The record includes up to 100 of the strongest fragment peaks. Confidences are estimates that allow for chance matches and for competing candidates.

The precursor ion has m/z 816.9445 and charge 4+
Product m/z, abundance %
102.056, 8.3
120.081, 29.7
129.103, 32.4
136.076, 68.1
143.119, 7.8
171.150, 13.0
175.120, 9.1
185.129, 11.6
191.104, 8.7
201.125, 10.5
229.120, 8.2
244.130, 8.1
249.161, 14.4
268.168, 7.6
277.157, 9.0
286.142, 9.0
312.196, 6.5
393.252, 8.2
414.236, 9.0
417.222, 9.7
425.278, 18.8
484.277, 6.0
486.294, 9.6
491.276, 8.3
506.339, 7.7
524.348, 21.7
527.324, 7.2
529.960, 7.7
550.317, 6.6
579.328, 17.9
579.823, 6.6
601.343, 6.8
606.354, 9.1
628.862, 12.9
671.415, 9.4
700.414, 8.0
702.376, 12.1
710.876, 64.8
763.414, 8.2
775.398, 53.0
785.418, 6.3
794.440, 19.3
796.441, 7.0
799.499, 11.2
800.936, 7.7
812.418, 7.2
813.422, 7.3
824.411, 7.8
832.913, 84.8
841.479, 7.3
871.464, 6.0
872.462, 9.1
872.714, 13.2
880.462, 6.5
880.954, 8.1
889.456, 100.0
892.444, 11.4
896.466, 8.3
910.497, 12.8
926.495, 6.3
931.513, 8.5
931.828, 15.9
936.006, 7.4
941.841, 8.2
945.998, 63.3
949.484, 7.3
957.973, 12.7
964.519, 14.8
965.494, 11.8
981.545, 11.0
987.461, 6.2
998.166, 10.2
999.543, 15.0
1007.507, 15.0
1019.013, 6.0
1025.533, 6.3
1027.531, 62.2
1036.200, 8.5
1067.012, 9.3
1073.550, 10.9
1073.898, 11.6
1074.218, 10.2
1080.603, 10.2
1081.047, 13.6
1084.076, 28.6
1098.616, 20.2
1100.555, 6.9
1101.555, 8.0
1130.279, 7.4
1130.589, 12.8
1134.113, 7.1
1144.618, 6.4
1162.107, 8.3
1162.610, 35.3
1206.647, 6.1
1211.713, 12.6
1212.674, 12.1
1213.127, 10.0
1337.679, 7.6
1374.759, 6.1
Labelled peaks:
- y1 +R, 175.120
- y3 +NQ, 417.222
- y12^2+, 710.876
- y13^2+ +E, 775.398
- y14^2+ +D, 832.913
- y15^2+ +L, 889.456
- y16^2+ +I, 945.998
- y17^2+ +Y, 1027.531
- y18^2+ +L, 1084.076
- y20^2+ +GV, 1162.107
- b2 +LA, 185.129
- b4 +TQ, 414.236
- b5 +I, 527.324
- b9, 841.479
- b11 +TG, 999.543
- b12 +V, 1098.616
- b13 +L, 1211.713
- b14 +Y, 1374.759
- y14-NH3^2+, 824.411
- y15-H2O^2+, 880.462
- y15-NH3^2+, 880.954
- y17-NH3^2+, 1019.013
- b3-H2O, 268.168
- b11-H2O, 981.545
- b12-H2O, 1080.603
- internal-SI, 201.125
- internal-LD, 229.120
- internal-LY-CO, 249.161
- internal-LY, 277.157
- immonium E, 102.056
- immonium Y, 136.076
Sequences that fit:
1. LATQIGSGLTGVLYILDEPSIGLHQRDNQR (0.99)
Modifications: none | Chemical formula: C142H234N42O46 | Calculated mass: 3263.7262 Da | Precursor error: +6.9 ppm | Matched intensity: 50% | Cleavages seen: 15 of 29 | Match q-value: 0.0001 | Order not shown by the fragments: L1-A2, T3-Q4, G6-L9, P19-D27, N28-Q29

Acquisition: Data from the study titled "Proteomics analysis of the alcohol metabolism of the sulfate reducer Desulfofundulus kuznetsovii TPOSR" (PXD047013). Material from Desulfofundulus sp. TPOSR was analysed. Conditions of this sample: strain: TPOSR (DSM 110707); genome: GCF_011393055.1; material: cells; treatment: lactate (20 mM) as electron donor; time: mid-exponential phase. Proteolysis: trypsin. Spectra from Orbitrap Exploris 480, fragmentation method HCD.